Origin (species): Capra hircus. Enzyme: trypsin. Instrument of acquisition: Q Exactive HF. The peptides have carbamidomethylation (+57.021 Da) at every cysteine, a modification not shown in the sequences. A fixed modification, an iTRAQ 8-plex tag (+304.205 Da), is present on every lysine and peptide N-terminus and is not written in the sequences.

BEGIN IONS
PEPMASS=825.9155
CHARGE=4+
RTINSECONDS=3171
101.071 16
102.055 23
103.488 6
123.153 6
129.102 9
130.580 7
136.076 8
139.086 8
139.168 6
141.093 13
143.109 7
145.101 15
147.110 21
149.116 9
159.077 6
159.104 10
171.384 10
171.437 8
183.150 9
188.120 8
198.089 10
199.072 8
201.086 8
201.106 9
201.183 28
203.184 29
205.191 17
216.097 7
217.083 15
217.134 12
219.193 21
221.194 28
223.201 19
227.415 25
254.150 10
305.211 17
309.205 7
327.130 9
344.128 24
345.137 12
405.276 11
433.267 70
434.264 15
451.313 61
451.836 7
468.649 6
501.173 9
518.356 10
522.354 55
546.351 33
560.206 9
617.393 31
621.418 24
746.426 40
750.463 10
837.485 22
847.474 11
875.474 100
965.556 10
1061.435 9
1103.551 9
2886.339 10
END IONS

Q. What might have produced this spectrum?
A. QLAEEPMDTDQGSNMLSAIQSEVAK
Conf.: 0.99

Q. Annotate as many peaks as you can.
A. b5 (875.474); b1 (433.267); y1 (451.313); y2 (522.354); b4 (746.426); b2 (546.351); b3 (617.393); y3 (621.418); E immonium (102.055); y5 (837.485); cleaved tag (305.211); Q immonium (101.071); TDQ internal (345.137); a1 (405.276); a5 (847.474); a2 (518.356); y4 (750.463); y6 (965.556); b7 (1103.551); TDQ-H2O internal (327.130); AE internal (201.086); QS internal (216.097)

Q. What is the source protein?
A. UCH37-like C-terminal domain-containing protein (A0A8C2RNE4), residues 21 to 45 (shared; other genes: 2).

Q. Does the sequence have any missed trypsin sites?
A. Zero missed sites.